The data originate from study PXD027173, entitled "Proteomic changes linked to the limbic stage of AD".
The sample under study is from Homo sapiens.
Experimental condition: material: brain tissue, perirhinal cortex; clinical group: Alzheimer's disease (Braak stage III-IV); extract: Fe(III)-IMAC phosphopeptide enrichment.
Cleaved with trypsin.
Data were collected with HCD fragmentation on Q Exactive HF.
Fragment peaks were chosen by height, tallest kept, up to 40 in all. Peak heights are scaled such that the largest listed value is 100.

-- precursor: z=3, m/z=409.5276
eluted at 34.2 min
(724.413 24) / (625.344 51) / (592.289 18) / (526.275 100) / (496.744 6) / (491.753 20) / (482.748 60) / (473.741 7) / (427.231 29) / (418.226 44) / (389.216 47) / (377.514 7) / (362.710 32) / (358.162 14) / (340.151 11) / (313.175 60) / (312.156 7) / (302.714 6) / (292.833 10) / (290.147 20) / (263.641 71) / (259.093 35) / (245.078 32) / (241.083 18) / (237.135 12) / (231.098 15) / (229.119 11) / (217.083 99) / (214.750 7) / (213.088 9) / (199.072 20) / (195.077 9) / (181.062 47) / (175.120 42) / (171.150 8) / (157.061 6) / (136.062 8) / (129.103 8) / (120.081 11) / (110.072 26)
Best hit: DEEEVVHVDR [very strong]
Modifications: none
Monoisotopic mass: 1225.5575 Da
Error: +2.8 ppm
Explained intensity: 82%
Bond coverage: 8 of 9
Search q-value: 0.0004
Protein's organism: Homo sapiens
Specificity: one end was not made by the enzyme
Residues the ladder does not order: D1-E2
Peaks accounted for: 110.072 = Imm-H, 175.120 = y1, 217.083 = a2, 229.119 = int(EV), 231.098 = int(EE-CO), 237.135 = int(VH), 241.083 = int(EE-H2O), 245.078 = b2, 259.093 = int(EE), 263.641 = y4 2+, 290.147 = y2, 313.175 = y5 2+, 340.151 = int(EEV-H2O), 358.162 = int(EEV), 362.710 = y6 2+, 389.216 = y3, 418.226 = y7-H2O 2+, 427.231 = y7 2+, 482.748 = y8-H2O 2+, 491.753 = y8 2+, 526.275 = y4, 625.344 = y5, 724.413 = y6